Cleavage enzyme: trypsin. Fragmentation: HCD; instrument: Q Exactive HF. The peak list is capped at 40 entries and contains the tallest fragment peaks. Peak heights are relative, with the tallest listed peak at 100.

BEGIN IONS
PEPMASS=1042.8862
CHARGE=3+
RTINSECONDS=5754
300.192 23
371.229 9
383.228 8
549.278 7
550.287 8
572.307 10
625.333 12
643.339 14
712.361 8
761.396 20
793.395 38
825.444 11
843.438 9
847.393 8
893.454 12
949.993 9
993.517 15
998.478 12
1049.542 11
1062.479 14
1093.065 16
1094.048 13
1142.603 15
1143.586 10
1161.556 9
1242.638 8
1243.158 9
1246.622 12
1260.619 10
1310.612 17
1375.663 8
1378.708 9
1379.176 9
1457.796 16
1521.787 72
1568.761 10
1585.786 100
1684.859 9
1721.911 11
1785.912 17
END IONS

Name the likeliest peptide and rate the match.
#1 SLVAGGSASLVAQSITVPIDVVSQHLM(+15.99)M(+15.99)QR (99%)

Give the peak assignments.
847.393 -> y6+, 1062.479 -> y8+ +SQ, 1161.556 -> y9+ +V, 1260.619 -> y10+ +V, 1375.663 -> y11+ +D, 1585.786 -> y13+ +PI, 793.395 -> y13++, 1684.859 -> y14+ +V, 1785.912 -> y15+ +T, 893.454 -> y15++, 949.993 -> y16++ +I, 993.517 -> y17++ +S, 1093.065 -> y19++ +AQ, 1142.603 -> y20++ +V, 1242.638 -> y22++ +SL, 1378.708 -> y26++, 300.192 -> b3+ +SLV, 371.229 -> b4+ +A, 572.307 -> b7+ +GGS, 643.339 -> b8+ +A, 1521.787 -> y13-CH4SO+, 1568.761 -> y13-NH3+, 761.396 -> y13-CH4SO++, 1721.911 -> y15-CH4SO+, 625.333 -> b8-H2O+, 712.361 -> b9-H2O+, 825.444 -> b10-H2O+

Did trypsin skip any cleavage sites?
No missed cleavages.

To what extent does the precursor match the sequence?
That is an error of +4.9 ppm, since the calculated m/z is 1042.8810.

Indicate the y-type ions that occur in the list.
y6, y8, y9, y10, y11, y13, y14, y15, y16, y17, y19, y20, y22 and y26.